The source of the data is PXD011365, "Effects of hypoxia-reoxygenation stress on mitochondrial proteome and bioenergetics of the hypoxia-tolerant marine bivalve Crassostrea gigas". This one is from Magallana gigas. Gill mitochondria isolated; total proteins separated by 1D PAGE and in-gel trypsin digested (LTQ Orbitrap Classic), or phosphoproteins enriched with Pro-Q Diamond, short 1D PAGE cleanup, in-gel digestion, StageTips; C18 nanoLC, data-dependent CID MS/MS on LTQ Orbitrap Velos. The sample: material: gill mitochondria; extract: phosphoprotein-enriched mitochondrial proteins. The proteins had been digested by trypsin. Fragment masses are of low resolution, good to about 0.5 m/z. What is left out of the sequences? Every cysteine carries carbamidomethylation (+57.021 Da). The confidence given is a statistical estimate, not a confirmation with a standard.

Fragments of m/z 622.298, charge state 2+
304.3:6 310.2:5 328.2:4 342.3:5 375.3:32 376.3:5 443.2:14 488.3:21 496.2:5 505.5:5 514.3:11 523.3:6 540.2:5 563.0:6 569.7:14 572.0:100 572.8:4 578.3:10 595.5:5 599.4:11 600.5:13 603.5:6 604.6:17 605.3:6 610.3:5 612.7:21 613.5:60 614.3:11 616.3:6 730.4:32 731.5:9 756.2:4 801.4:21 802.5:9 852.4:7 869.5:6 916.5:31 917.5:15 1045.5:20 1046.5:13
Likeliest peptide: TPEDANQIAER
Estimated probability: 99%
Close rivals: n/a
Elemental formula: C50H82N16O21; Share of listed intensity explained: 78%; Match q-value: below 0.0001; Measured neutral mass: 1242.581 Da
Fragment matches: 304.3 y2; 310.2 b3-H2O; 328.2 b3; 375.3 y3; 376.3 y3 isotope; 443.2 b4; 488.3 y4; 496.2 b5-H2O; 514.3 b5; 523.3 y9 2+; 572.0 y10 2+; 599.4 y5-NH3; 610.3 b6-H2O; 613.5 precursor-H2O 2+; 616.3 y5; 730.4 y6; 731.5 y6 isotope; 756.2 b7; 801.4 y7; 802.5 y7 isotope; 852.4 b8-NH3; 869.5 b8; 916.5 y8; 917.5 y8 isotope; 1045.5 y9; 1046.5 y9 isotope